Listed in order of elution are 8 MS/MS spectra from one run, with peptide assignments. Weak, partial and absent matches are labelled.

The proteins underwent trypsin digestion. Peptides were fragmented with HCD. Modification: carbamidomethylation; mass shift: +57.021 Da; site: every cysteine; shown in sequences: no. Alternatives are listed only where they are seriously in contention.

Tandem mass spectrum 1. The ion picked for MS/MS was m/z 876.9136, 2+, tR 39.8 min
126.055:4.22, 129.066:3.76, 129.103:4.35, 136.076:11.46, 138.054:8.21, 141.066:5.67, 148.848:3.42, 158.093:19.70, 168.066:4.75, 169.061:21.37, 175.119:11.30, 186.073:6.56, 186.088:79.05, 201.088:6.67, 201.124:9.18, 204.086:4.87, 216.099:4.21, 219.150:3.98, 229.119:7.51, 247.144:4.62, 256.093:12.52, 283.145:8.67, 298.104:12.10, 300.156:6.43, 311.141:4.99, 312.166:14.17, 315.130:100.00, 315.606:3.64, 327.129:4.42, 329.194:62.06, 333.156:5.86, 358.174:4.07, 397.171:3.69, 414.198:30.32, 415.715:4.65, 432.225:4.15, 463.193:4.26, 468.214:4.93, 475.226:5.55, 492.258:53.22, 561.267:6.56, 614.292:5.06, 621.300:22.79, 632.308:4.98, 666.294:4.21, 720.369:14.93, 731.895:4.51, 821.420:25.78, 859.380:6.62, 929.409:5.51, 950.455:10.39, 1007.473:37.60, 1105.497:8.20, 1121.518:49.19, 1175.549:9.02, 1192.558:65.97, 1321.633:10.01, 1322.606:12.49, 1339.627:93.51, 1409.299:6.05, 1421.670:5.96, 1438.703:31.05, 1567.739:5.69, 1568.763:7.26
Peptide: NAEVFANGETVEYPGR
Estimated probability: 99%
Close rivals: none in contention
Mods: none | Share of listed intensity explained: 85% | Bonds covered: 13 of 15 | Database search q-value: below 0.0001 | Observed mass: 1751.813 Da
Fragment matches: 136.076 is imm(Y) | 158.093 is a2+ | 169.061 is b2-NH3+ | 175.119 is y1+ | 186.088 is b2+ | 201.088 is int(AE) | 201.124 is int(TV) | 219.150 is int(VF-CO) | 229.119 is int(EV) | 247.144 is int(VF) | 298.104 is b3-NH3+ | 300.156 is int(AEV) | 312.166 is y3-NH3+ | 315.130 is b3+ | 329.194 is y3+ | 333.156 is int(FAN) | 397.171 is b4-NH3+ | 414.198 is b4+ | 432.225 is int(VFAN) | 475.226 is y4-NH3+ | 492.258 is y4+ | 561.267 is b5+ | 614.292 is b6-H2O+ | 621.300 is y5+ | 632.308 is b6+ | 720.369 is y6+ | 821.420 is y7+ | 950.455 is y8+ | 1007.473 is y9+ | 1121.518 is y10+ | 1192.558 is y11+ | 1321.633 is y12-H2O+ | 1322.606 is y12-NH3+ | 1339.627 is y12+ | 1421.670 is y13-NH3+ | 1438.703 is y13+ | 1567.739 is y14+

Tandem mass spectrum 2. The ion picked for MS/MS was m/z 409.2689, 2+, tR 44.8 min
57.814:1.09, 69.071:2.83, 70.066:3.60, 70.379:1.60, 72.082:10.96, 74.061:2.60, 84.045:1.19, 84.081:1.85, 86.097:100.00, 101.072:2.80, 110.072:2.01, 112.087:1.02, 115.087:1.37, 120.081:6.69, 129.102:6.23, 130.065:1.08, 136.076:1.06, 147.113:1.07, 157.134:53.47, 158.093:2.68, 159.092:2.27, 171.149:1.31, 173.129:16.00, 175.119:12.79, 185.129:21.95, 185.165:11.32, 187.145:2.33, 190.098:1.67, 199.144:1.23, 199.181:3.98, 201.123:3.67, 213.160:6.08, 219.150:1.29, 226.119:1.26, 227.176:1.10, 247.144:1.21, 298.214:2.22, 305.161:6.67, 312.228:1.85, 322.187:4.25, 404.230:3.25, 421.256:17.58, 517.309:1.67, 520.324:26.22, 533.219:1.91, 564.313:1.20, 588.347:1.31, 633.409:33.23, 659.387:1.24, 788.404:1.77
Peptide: AIIVVFR
Estimated probability: 99%
Close rivals: none in contention
Mods: none | Share of listed intensity explained: 83% | Bonds covered: 5 of 6 | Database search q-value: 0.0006 | Observed mass: 816.523 Da
Fragment matches: 72.082 is imm(V) | 86.097 is imm(L/I) | 112.087 is imm(R-NH3) | 120.081 is imm(F) | 157.134 is a2+ | 158.093 is y1-NH3+ | 171.149 is int(VV-CO) | 175.119 is y1+ | 185.129 is b2+ | 185.165 is int(IV-CO) | 199.144 is int(VV) | 199.181 is int(II-CO) | 213.160 is int(IV) | 219.150 is int(VF-CO) | 227.176 is int(II) | 247.144 is int(VF) | 298.214 is b3+ | 305.161 is y2-NH3+ | 312.228 is int(IVV) | 322.187 is y2+ | 404.230 is y3-NH3+ | 421.256 is y3+ | 520.324 is y4+ | 633.409 is y5+

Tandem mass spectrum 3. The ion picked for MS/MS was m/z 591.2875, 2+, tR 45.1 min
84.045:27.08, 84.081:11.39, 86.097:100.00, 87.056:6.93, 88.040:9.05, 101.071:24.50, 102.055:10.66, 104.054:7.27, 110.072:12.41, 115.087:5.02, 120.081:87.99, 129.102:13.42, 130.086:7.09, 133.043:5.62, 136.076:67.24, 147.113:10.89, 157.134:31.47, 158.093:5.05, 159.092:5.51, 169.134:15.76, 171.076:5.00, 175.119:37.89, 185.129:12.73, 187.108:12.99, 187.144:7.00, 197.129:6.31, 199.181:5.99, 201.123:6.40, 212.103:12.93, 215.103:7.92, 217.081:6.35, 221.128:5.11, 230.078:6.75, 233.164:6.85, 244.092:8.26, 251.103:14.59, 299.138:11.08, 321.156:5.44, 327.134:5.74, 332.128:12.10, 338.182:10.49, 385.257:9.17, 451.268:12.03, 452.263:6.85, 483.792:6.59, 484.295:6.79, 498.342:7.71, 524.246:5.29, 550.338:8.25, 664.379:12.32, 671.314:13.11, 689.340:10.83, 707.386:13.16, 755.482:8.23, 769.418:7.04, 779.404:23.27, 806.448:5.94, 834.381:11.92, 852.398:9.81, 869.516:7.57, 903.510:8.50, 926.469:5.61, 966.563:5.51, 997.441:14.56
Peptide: AIYYFYGER
Estimated probability: 99%
Close rivals: none in contention
Mods: none | Share of listed intensity explained: 50% | Bonds covered: 5 of 8 | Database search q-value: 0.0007 | Observed mass: 1180.560 Da
Fragment matches: 84.045 is imm(E-H2O) | 86.097 is imm(L/I) | 102.055 is imm(E) | 120.081 is imm(F) | 136.076 is imm(Y) | 157.134 is a2+ | 158.093 is y1-NH3+ | 175.119 is y1+ | 185.129 is b2+ | 299.138 is int(YY-CO) | 327.134 is int(YY) | 524.246 is y4+ | 671.314 is y5+ | 834.381 is y6+ | 997.441 is y7+

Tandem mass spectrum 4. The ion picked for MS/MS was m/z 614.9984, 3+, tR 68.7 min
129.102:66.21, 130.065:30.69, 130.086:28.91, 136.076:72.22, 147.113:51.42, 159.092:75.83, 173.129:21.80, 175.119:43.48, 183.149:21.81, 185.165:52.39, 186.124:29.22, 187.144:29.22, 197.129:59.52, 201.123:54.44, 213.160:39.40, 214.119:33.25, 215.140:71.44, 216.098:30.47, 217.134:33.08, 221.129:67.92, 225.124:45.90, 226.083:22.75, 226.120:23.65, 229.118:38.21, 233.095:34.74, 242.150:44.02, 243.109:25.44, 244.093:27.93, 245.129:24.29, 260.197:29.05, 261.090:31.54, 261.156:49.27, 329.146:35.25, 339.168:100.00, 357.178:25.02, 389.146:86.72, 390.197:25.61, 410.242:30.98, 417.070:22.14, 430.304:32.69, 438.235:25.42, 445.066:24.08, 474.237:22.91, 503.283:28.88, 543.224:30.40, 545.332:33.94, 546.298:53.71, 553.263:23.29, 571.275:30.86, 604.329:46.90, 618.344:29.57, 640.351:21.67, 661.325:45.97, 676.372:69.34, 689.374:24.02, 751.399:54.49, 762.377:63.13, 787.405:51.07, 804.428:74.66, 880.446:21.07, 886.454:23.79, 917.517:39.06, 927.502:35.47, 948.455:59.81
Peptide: ELNVDLNQLQMDGILK
Estimated probability: 90%
Close rivals: none in contention
Mods: none | Share of listed intensity explained: 33% | Bonds covered: 10 of 15 | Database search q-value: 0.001 | Observed mass: 1841.973 Da
Fragment matches: 129.102 is y1-H2O+ | 130.086 is y1-NH3+ | 147.113 is y1+ | 187.144 is y3++ | 215.140 is a2+ | 225.124 is b2-H2O+ | 260.197 is y2+ | 329.146 is int(NVD) | 339.168 is b3-H2O+ | 357.178 is b3+ | 430.304 is y4+ | 438.235 is b4-H2O+ | 545.332 is y5+ | 553.263 is b5-H2O+ | 571.275 is b5+ | 676.372 is y6+ | 787.405 is y7-NH3+ | 804.428 is y7+ | 917.517 is y8+
Likely also present: LQSQVTLQWTDGNTVR/3 at m/z 615.99, with 175.119 is y1+ | 242.150 is b2+ | 546.298 is y5+ | 661.325 is y6+ | 762.377 is y7+ | 948.455 is y8+

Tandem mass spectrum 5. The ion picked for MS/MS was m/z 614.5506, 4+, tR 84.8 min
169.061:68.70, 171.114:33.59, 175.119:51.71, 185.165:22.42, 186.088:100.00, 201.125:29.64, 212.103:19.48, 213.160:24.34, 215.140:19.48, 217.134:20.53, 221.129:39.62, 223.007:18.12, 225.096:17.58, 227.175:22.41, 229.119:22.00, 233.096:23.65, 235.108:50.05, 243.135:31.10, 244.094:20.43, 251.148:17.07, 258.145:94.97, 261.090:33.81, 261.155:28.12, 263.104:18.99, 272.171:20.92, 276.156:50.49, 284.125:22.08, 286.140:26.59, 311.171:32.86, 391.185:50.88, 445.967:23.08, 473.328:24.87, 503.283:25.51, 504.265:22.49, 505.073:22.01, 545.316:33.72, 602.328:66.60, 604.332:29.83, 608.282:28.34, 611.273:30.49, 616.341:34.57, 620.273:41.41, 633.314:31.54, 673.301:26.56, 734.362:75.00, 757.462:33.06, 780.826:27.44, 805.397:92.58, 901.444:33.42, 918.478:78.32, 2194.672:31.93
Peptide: GQAVDFCHWVSHLIATEIDEK
Estimated probability: 90%
Close rivals: none in contention
Mods: only the fixed ones | Share of listed intensity explained: 39% | Bonds covered: 8 of 20 | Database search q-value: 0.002 | Observed mass: 2454.173 Da
Fragment matches: 169.061 is b2-NH3+ | 186.088 is b2+ | 258.145 is y2-H2O+ | 276.156 is y2+ | 286.140 is int(AVD) | 391.185 is y3+ | 504.265 is y4+ | 633.314 is y5+ | 734.362 is y6+ | 805.397 is y7+ | 901.444 is y8-NH3+ | 918.478 is y8+

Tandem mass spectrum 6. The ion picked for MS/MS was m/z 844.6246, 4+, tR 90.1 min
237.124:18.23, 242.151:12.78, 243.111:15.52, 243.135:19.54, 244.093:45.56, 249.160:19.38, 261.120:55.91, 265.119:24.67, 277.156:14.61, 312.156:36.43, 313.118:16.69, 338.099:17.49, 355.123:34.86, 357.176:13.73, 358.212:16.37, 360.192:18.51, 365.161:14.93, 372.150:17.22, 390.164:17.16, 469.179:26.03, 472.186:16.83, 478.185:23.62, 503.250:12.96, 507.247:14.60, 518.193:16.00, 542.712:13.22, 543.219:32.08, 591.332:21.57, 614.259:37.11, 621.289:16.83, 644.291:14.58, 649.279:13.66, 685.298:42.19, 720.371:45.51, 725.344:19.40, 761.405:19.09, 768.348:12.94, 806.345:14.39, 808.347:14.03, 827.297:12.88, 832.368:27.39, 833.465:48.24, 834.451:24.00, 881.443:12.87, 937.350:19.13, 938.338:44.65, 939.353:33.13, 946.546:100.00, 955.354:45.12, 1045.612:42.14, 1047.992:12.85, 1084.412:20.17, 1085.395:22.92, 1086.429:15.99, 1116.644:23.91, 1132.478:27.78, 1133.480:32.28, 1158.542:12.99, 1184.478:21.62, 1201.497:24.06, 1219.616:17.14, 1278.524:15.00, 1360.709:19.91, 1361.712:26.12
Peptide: QSSCYSNQFVPVDCAAAFGNEYITYIENQ
Estimated probability: 60%
Close rivals: none in contention
Observed mass: 3374.469 Da
Fragment matches: 243.111 is y2-H2O+ | 244.093 is y2-NH3+ | 261.120 is y2+ | 312.156 is int(PVD) | 357.176 is int(IEN) | 372.150 is y3-H2O+ | 390.164 is y3+ | 472.186 is int(PVDC) | 503.250 is y4+ | 507.247 is int(EYIT) | 614.259 is int(PVDCAA) | 649.279 is y5-NH3+ | 827.297 is b7+ | 937.350 is b8-H2O+ | 938.338 is b8-NH3+ | 955.354 is b8+ | 1084.412 is b9-H2O+ | 1085.395 is b9-NH3+ | 1184.478 is b10-NH3+ | 1201.497 is b10+

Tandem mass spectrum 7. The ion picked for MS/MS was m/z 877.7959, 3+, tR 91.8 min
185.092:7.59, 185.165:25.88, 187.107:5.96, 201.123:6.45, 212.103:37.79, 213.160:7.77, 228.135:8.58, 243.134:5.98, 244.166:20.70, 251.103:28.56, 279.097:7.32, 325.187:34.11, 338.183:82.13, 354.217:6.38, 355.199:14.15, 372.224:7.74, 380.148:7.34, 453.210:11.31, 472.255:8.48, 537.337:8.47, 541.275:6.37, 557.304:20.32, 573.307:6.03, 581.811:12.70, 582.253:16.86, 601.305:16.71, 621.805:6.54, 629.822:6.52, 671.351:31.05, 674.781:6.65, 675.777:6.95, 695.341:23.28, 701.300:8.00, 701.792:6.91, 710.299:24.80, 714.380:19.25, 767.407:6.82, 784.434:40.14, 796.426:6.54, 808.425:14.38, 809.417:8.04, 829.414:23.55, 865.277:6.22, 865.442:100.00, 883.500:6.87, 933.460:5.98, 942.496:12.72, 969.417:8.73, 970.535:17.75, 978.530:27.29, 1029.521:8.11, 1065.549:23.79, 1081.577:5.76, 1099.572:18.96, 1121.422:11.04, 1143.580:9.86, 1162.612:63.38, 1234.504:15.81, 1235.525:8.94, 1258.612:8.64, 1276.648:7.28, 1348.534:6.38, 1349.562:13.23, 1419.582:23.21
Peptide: VLPNLFELDLSNNPSLGLLEDYR
Estimated probability: 99%
Close rivals: none in contention
Mods: none | Share of listed intensity explained: 57% | Bonds covered: 12 of 22 | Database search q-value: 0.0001 | Observed mass: 2630.366 Da
Fragment matches: 185.092 is int(PS) | 185.165 is a2+ | 201.123 is int(LS) | 212.103 is int(PN) | 213.160 is b2+ | 228.135 is int(NL) | 243.134 is int(EL) | 251.103 is int(DY-CO) | 279.097 is int(DY) | 325.187 is int(LPN) | 338.183 is y2+ | 355.199 is int(PSLG) | 453.210 is y3+ | 472.255 is int(PNLF) | 537.337 is b5+ | 581.811 is y10++ | 582.253 is y4+ | 629.822 is y11-H2O++ | 695.341 is y5+ | 714.380 is int(PNLFEL) | 796.426 is b7-NH3+ | 808.425 is y6+ | 865.442 is y7+ | 978.530 is y8+ | 1065.549 is y9+ | 1162.612 is y10+ | 1276.648 is y11+

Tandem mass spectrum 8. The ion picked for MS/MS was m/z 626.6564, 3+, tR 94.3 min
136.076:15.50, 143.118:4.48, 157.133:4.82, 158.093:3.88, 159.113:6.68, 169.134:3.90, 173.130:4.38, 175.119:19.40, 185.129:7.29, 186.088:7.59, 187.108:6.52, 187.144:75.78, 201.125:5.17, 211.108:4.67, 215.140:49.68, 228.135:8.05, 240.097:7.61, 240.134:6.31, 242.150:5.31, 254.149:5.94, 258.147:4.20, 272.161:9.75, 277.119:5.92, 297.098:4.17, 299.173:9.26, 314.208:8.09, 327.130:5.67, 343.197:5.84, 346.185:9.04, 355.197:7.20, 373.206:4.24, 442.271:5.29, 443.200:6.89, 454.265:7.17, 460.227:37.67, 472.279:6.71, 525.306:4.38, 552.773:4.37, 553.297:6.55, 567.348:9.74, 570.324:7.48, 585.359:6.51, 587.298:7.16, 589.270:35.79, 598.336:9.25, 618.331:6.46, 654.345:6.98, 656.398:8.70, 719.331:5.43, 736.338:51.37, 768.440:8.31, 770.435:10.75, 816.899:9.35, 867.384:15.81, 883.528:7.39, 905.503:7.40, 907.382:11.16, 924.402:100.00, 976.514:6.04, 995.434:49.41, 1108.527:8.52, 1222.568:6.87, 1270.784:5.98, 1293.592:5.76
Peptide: TLVSALANLAGMFENGNR
Estimated probability: 99%
Close rivals: none in contention
Mods: none | Share of listed intensity explained: 79% | Bonds covered: 14 of 17 | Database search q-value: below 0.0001 | Observed mass: 1876.947 Da
Fragment matches: 157.133 is int(AL-CO) | 158.093 is y1-NH3+ | 159.113 is int(VS-CO) | 175.119 is y1+ | 185.129 is int(AL) | 186.088 is int(AN) | 187.108 is int(VS) | 187.144 is a2+ | 215.140 is b2+ | 228.135 is int(NL) | 240.134 is int(VSA-H2O) | 242.150 is int(LAG) | 254.149 is int(SAL-H2O) | 258.147 is int(VSA) | 272.161 is int(SAL) | 277.119 is int(FE) | 299.173 is int(LAN) | 314.208 is b3+ | 343.197 is int(SALA) | 346.185 is y3+ | 443.200 is y4-NH3+ | 454.265 is b5-H2O+ | 460.227 is y4+ | 472.279 is b5+ | 567.348 is b6-H2O+ | 585.359 is b6+ | 589.270 is y5+ | 656.398 is b7+ | 736.338 is y6+ | 770.435 is b8+ | 867.384 is y7+ | 883.528 is b9+ | 907.382 is y8-NH3+ | 924.402 is y8+ | 995.434 is y9+ | 1108.527 is y10+ | 1222.568 is y11+ | 1293.592 is y12+